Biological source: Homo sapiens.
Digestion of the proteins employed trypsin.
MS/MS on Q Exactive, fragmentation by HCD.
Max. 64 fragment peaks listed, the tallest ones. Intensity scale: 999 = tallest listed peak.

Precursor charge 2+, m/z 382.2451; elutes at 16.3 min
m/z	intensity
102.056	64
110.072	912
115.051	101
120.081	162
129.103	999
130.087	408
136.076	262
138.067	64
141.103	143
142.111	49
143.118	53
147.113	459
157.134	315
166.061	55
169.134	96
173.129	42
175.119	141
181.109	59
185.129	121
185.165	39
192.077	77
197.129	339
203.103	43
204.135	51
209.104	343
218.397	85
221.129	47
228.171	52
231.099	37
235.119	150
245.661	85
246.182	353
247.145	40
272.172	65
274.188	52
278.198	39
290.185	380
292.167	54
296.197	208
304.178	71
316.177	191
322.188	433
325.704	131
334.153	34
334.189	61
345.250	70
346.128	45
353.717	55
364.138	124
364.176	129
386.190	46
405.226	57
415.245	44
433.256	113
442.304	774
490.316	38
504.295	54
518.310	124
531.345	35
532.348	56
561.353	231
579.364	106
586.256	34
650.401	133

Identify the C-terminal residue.
Residue: lysine (K).

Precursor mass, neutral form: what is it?
The calculation (m/z − 1.00728) × 2 returns 762.476 Da.

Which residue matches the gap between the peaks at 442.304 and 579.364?
Gap of 137.060 observed, consistent with residue mass 137.059 for histidine (H).

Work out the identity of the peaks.
m/z 147.113: y1
m/z 246.182: y2
m/z 345.250: y3
m/z 442.304: y4
m/z 579.364: y5
m/z 290.185: y5++
m/z 650.401: y6
m/z 325.704: y6++
m/z 185.129: b2
m/z 322.188: b3
m/z 518.310: b5
m/z 129.103: y1-H2O
m/z 130.087: y1-NH3
m/z 228.171: y2-H2O
m/z 304.178: b3-H2O
m/z 157.134: a2
m/z 490.316: a5
m/z 169.134: internal PV-CO
m/z 181.109: internal AH-CO
m/z 197.129: internal PV
m/z 209.104: internal AH
m/z 235.119: internal HP
m/z 296.197: internal PVV
m/z 334.189: internal HPV
m/z 405.226: internal AHPV
m/z 433.256: internal HPVV
m/z 110.072: H immonium

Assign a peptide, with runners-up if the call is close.
1) IAHPVVK [confident]

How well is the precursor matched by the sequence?
Error in ppm: +0.6 (calculated m/z 382.2449).

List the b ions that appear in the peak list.
b2, b3 and b5.